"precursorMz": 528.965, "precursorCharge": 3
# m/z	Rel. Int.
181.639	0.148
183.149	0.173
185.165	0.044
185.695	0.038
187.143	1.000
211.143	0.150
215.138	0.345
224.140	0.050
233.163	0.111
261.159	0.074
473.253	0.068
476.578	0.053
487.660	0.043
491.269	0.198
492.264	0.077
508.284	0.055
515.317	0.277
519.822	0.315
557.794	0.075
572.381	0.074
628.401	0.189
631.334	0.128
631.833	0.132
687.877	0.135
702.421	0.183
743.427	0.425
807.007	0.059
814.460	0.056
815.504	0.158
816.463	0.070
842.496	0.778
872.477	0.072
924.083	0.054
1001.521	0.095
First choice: IPLFIEGGHIITM[Oxidation]K
Confidence: 0.90
Mods: oxidation on M13
Molecular formula: C74H121N17O19S
Theoretical neutral mass: 1583.8745 Da
Matched intensity: 21%
Backbone bonds with an ion: 7 of 13
Protein: Glucosidase 2 subunit alpha (ROT2, P38138)
Protein positions: 799-812
Peak labels:
183.149  a2
211.143  b2
491.269  y13+++
508.284  y4
557.794  y10++
631.334  y11++
631.833  y11++ isotope
687.877  y12++
872.477  y8
1001.521  y9

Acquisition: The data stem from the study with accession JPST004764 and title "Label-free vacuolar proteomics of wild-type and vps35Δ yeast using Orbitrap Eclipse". Sample species: Saccharomyces cerevisiae. The sample: strain: BY4741; material: isolated vacuoles; genotype: vps35 deletion; time: stationary phase. enzyme=trypsin. These are HCD spectra acquired on Orbitrap Eclipse.